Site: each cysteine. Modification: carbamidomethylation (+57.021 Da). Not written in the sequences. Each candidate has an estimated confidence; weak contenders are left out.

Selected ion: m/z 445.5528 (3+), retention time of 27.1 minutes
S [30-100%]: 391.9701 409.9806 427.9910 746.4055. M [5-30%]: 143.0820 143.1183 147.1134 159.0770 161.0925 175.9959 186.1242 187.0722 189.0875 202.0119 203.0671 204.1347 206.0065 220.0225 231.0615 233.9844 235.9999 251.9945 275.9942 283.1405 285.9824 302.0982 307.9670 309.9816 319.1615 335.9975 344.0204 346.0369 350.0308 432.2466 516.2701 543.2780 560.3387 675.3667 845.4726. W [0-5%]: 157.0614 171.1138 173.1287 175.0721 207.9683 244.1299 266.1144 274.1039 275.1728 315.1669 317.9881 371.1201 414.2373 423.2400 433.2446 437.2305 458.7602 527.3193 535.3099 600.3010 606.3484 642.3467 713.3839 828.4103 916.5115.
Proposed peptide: TSDN(+0.98)AVADKIDGK [firm, 99%]
Mods: deamidation on N4 | Calculated mass: 1333.6361 Da | Mass error: +0.3 ppm | Share of listed intensity explained: 29% | Backbone bonds with an ion: 11 of 12 | Protein's organism: Chlamydomonas reinhardtii | Order not fixed by the main ion series: T1-S2
Peak annotations: 147.1134 (y1), 161.0925 (a2), 186.1242 (y2-H2O), 189.0875 (b2), 204.1347 (y2), 302.0982 (int DN(+0.98)A), 315.1669 (int ADK), 319.1615 (y3), 414.2373 (y4-H2O), 423.2400 (y8++), 432.2466 (y4), 458.7602 (y9++), 516.2701 (y10++), 560.3387 (y5), 675.3667 (y6), 746.4055 (y7), 845.4726 (y8), 916.5115 (y9)

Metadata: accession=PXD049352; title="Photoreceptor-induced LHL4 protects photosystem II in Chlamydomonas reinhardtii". Sample origin: Chlamydomonas reinhardtii. The sample was digested using trypsin. Measurements were performed with Orbitrap Exploris 480 as the instrument.